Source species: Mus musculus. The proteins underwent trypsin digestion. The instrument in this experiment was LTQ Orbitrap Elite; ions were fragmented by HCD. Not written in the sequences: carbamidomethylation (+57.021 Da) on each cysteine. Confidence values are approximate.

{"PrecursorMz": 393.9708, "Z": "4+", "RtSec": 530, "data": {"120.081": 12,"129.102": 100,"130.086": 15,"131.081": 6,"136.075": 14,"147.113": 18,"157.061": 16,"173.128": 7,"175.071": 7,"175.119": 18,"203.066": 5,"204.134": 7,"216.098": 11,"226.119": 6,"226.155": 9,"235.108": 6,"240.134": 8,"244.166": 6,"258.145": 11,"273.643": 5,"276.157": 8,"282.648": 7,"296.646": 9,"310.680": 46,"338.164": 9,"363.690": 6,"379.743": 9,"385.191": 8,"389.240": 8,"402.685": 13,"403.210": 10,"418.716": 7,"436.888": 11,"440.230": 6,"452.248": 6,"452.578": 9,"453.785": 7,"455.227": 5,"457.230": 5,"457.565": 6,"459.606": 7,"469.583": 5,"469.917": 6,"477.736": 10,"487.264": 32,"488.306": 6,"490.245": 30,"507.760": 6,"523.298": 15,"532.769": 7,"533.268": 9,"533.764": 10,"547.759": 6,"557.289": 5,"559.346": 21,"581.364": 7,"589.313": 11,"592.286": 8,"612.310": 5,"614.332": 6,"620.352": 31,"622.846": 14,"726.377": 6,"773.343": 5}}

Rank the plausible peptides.
LSQNKDEAKAVIEK (99%)

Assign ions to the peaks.
147.113 is y1; 276.157 is y2; 389.240 is y3; 488.306 is y4; 559.346 is y5; 379.743 is y7 2+; 622.846 is y11 2+; 487.264 is y13 3+; 507.760 is b9 2+; 129.102 is y1-H2O; 130.086 is y1-NH3; 258.145 is y2-H2O; 614.332 is y11-NH3 2+; 173.128 is a2

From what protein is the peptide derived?
Poly [ADP-ribose] polymerase 1 (Parp1, P11103), residues 401 to 414.

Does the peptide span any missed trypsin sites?
Yes; the enzyme missed 2, after K5 and K9.

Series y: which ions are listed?
y1, y2, y3, y4, y5, y7, y11 and y13.